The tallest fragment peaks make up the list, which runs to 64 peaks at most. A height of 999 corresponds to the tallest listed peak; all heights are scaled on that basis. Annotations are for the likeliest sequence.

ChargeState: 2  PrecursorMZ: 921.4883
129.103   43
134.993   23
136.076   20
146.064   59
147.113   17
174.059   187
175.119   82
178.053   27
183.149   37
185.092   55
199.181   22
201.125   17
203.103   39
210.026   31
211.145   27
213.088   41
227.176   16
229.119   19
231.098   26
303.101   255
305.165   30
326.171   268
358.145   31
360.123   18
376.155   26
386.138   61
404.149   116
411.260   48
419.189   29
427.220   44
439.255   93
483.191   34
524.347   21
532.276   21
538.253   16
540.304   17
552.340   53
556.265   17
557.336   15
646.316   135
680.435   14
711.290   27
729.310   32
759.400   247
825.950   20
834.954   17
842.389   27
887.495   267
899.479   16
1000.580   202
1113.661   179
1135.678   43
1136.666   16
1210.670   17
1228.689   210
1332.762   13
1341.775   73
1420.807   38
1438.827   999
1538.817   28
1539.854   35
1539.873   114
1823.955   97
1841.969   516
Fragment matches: a1 (146.064); b1 (174.059); y1 (175.119); int PL-CO (183.149); int LL-CO (199.181); int LD-CO (201.125); int ET-CO (203.103); int PL (211.145); int ET-H2O (213.088); int LL (227.176); int LD (229.119); int ET (231.098); b2 (303.101); int PLD (326.171); a3 (376.155); b3-H2O (386.138); b3 (404.149); y3 (419.189); int TPLD (427.220); int PLDL (439.255); b4-H2O (483.191); y4 (532.276); int PLDLL (552.340); y9^2 (557.336); y5 (646.316); int PLDLLK (680.435); b6 (729.310); y6 (759.400); y14-H2O^2 (825.950); b7 (842.389); y7 (887.495); y8 (1000.580); y9 (1113.661); y10-H2O (1210.670); y10 (1228.689); y11 (1341.775); y12-H2O (1420.807); y12 (1438.827); b13 (1538.817); y13 (1539.873); parent (1841.969)
Putative peptide: [Acetyl]-METPLDLLKLNLDER
Reliability: almost certain
Mods: acetylation on the N-terminus; Calculated monoisotopic mass: 1840.9605 Da; Error: +0.9 ppm; Bond coverage: 14 of 14; Source protein: LSM complex subunit LSM3 (LSM3, P57743); Organism: Saccharomyces cerevisiae; Observed mass: 1840.962 Da; Residues the ladder does not order: none

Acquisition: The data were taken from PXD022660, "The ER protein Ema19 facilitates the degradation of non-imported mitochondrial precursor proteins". The study's record names Chlamydomonas reinhardtii and Saccharomyces cerevisiae. Yeast grown in full glucose medium, glass-bead lysis, GFP-Trap pull-down, on-bead trypsin digest, C18 stage tips; 30 cm C18 column, 90 min gradient, Q Exactive HF, data-dependent top15 HCD. The proteins underwent trypsin digestion. Mass spectrometer: Q Exactive HF. Where isotope peaks gave a fragment's charge, it was converted to its singly charged m/z.